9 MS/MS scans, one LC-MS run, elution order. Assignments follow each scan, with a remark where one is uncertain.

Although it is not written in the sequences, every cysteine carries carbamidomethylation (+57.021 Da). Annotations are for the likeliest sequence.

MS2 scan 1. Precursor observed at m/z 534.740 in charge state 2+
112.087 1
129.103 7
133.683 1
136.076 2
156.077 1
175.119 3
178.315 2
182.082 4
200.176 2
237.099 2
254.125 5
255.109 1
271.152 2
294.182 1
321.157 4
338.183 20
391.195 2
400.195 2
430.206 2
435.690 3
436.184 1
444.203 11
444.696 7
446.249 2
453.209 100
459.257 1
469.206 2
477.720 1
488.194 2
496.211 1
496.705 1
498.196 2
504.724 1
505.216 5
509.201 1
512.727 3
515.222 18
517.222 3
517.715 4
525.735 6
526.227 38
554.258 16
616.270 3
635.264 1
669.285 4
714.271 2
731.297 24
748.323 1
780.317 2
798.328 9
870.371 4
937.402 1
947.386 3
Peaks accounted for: y1 at 182.082, y2 at 338.183, y3 at 453.209, y4 at 554.258, y5 at 669.285, y6 at 798.328, y7^2+ at 477.720, b2 at 271.152, b3 at 400.195, b4 at 515.222, b5 at 616.270, b6 at 731.297, b7^2+ at 444.203, y2-NH3 at 321.157, y3-NH3 at 436.184, y6-H2O at 780.317, y7-NH3 at 937.402, y7-NH3^2+ at 469.206, b2-NH3 at 254.125, b4-NH3 at 498.196, b6-NH3 at 714.271, b7-NH3 at 870.371, b7-NH3^2+ at 435.690, precursor-H2O^2+ at 525.735, precursor-NH3^2+ at 526.227, Imm-R-NH3 at 112.087, Imm-Y at 136.076
Likeliest peptide: NREDTDRY (confidence 0.98)
Mods: none
Intensity explained: 82%
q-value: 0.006
From protein: Protocadherin Fat 4 (FAT4, Q6V0I7)

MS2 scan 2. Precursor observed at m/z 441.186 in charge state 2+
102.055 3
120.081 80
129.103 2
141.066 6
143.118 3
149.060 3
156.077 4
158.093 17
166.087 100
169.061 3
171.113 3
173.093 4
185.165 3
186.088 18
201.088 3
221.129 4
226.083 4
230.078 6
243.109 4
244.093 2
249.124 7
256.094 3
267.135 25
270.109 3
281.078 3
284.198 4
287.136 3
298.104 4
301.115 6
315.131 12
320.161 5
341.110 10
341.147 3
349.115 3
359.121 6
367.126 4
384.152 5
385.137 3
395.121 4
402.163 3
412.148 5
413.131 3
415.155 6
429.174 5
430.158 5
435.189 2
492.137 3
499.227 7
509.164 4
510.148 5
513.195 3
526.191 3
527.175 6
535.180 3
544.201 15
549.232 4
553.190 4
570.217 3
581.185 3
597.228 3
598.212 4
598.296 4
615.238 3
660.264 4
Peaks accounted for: no ion series assigned
Likeliest peptide: not identified

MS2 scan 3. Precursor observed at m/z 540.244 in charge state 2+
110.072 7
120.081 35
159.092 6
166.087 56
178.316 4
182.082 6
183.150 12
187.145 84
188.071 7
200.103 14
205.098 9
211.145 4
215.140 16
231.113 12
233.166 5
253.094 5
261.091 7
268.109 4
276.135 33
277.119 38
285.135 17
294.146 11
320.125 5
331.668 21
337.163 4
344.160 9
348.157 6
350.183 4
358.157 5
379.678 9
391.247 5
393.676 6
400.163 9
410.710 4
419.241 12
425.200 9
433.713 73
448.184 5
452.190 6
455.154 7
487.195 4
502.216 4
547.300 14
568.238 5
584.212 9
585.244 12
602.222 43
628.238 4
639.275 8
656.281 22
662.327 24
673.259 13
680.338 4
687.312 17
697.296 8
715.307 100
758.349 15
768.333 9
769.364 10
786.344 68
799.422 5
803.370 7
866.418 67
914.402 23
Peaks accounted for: y1 at 166.087, y2 at 294.146, b2 at 285.135, b3 at 400.163, b4 at 487.195, b5 at 602.222, b6 at 715.307, b6^2+ at 358.157, b7 at 786.344, b7^2+ at 393.676, b8 at 914.402, y2-H2O at 276.135, y2-NH3 at 277.119, y3-NH3 at 348.157, b5-H2O at 584.212, b6-H2O at 697.296, b7-H2O at 768.333, a6 at 687.312, a7 at 758.349, int AQ at 200.103, int HD at 253.094, int HDSD at 455.154, Imm-H at 110.072, Imm-F at 120.081
Likeliest peptide: FHDSDLAQF (confidence 0.95)
Mods: none
Intensity explained: 50%
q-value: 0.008
From protein: Tripeptidyl-peptidase 1 (TPP1, O14773)

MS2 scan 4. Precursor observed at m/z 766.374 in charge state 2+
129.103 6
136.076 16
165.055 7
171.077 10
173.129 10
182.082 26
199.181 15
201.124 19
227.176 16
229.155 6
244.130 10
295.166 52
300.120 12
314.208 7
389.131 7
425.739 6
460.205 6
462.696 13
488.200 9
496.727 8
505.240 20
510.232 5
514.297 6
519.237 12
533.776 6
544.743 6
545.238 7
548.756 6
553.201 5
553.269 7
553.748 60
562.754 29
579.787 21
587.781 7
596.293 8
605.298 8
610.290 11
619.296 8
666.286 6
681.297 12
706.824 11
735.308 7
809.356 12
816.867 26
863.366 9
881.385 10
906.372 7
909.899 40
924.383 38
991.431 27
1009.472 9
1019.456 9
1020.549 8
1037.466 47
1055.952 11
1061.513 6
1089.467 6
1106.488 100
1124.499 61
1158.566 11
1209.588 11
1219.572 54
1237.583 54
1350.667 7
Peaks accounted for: y1 at 182.082, y2 at 295.166, b3 at 244.130, b7 at 681.297, b8 at 809.356, b9 at 924.383, b9^2+ at 462.696, b10 at 1037.466, b10^2+ at 519.237, b11 at 1124.499, b11^2+ at 562.754, b12 at 1237.583, b12^2+ at 619.296, b13 at 1350.667, b9-H2O at 906.372, b10-H2O at 1019.456, b10-H2O^2+ at 510.232, b11-H2O at 1106.488, b11-H2O^2+ at 553.748, b12-H2O at 1219.572, b12-H2O^2+ at 610.290, a10 at 1009.472, a12 at 1209.588, int IS-CO at 173.129, int LL-CO at 199.181, int IS at 201.124, int LL at 227.176, int ISL at 314.208, Imm-Y at 136.076
Likeliest peptide: SGVQDGHQDISLLY (confidence 0.99)
Mods: none
Intensity explained: 67%
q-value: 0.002
From protein: Collagen alpha-1(XVIII) chain (COL18A1, P39060)

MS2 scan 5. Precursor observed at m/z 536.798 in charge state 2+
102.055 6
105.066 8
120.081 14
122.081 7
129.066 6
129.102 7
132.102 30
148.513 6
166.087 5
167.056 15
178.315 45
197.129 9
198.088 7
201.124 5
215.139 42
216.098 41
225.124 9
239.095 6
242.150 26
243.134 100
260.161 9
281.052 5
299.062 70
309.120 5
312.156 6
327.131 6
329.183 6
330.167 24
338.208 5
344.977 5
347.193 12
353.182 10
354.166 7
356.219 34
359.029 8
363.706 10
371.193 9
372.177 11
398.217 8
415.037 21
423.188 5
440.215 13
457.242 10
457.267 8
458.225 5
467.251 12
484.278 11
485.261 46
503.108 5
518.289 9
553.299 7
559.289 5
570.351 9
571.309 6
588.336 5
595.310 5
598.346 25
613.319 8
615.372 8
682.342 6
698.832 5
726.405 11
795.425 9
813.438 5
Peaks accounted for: y1 at 132.102, y2 at 260.161, y3 at 347.193, y5 at 588.336, b2 at 243.134, b3 at 356.219, b4 at 485.261, b5 at 598.346, b6 at 726.405, b7 at 813.438, y2-H2O at 242.150, y3-H2O at 329.183, y3-NH3 at 330.167, y4-H2O at 457.242, y4-NH3 at 458.225, y5-NH3 at 571.309, b2-H2O at 225.124, b3-H2O at 338.208, b4-H2O at 467.251, b7-H2O at 795.425, a2 at 215.139, a4 at 457.267, a5 at 570.351, int QS-H2O at 198.088, int QS at 216.098, int ELQ-H2O at 353.182, int EIE-H2O at 354.166, int ELQ at 371.193, int EIE at 372.177, int IELQ at 484.278, Imm-E at 102.055
Likeliest peptide: LEIELQSQL (confidence 0.90)
Mods: none
Intensity explained: 61%

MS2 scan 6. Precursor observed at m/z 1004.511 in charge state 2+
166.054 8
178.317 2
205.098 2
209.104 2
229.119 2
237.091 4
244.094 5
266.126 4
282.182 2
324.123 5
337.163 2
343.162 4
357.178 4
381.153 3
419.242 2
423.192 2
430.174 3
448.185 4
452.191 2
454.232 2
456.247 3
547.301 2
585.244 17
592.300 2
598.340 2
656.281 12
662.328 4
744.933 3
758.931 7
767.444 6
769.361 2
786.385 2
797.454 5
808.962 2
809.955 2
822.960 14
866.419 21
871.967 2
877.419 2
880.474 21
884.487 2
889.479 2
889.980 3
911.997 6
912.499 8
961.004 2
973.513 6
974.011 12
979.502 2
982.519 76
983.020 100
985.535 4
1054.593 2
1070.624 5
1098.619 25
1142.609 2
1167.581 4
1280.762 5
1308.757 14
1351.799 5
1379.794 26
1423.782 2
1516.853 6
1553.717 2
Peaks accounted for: no ion series assigned
Likeliest peptide: unknown

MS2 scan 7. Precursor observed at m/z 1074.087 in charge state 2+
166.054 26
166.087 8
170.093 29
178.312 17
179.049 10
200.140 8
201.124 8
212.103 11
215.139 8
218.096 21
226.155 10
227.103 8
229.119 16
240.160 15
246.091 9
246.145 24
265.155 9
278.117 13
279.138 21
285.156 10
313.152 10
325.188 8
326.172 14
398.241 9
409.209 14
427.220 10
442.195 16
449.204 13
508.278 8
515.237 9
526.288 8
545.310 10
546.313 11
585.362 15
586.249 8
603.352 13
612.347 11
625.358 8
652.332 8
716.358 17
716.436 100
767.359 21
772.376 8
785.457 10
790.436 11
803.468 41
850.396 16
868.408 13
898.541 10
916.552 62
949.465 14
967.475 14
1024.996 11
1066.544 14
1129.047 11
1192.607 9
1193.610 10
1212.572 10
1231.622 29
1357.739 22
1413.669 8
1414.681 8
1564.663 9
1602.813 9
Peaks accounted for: y1 at 166.087, y2 at 265.155, y7 at 790.436, y11 at 1231.622, b2 at 201.124, b7 at 803.468, b8 at 916.552, b12 at 1357.739, b7-H2O at 785.457, b8-H2O at 898.541, int NTP at 313.152, int PID at 326.172, int TPID at 427.220, int PENT at 442.195, int PIDTV at 526.288, int PKLTY at 603.352, int PIDTVV at 625.358, int PENTPI at 652.332, int PKLTYI at 716.436
Likeliest peptide: LSPKLTYIPENTPIDTVVF (confidence 0.90)
Mods: none
Intensity explained: 41%
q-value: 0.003
From protein: Protocadherin Fat 4 (FAT4, Q6V0I7)

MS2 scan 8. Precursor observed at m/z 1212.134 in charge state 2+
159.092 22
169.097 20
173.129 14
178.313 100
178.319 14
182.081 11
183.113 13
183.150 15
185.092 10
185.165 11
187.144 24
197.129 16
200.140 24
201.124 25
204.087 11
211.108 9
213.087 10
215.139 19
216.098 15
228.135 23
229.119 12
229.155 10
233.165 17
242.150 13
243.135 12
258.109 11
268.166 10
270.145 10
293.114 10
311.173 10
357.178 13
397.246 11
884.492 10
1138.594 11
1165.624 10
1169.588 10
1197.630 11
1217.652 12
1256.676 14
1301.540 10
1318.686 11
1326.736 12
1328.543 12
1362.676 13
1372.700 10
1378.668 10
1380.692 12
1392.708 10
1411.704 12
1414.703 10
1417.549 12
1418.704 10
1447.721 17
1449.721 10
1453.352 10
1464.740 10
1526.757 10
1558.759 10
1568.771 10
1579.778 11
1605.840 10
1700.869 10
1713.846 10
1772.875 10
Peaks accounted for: no ion series assigned
Likeliest peptide: unassigned

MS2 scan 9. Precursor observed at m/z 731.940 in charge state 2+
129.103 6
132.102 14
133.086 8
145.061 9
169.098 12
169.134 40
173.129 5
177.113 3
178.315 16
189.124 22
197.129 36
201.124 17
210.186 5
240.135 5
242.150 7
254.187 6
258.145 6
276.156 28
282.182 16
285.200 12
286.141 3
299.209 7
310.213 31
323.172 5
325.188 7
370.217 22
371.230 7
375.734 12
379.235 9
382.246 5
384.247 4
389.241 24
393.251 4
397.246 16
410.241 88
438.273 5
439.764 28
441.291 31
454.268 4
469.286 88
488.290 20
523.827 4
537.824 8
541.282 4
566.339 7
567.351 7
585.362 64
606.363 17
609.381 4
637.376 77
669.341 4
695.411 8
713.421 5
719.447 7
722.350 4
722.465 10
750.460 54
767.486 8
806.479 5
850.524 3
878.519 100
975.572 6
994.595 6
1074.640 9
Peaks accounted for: no ion series assigned
Likeliest peptide: unknown

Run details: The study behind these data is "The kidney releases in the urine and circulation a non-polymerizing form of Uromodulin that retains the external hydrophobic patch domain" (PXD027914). Organism of origin: Homo sapiens. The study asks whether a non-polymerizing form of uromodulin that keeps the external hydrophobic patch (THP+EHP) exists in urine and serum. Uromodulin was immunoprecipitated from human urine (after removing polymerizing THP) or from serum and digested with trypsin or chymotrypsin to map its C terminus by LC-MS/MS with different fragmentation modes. Experimental condition: method: Orbitrap Fusion Lumos, chymotrypsin digest, EThcD. Protein digestion was performed with chymotrypsin. How were the ions fragmented? By HCD.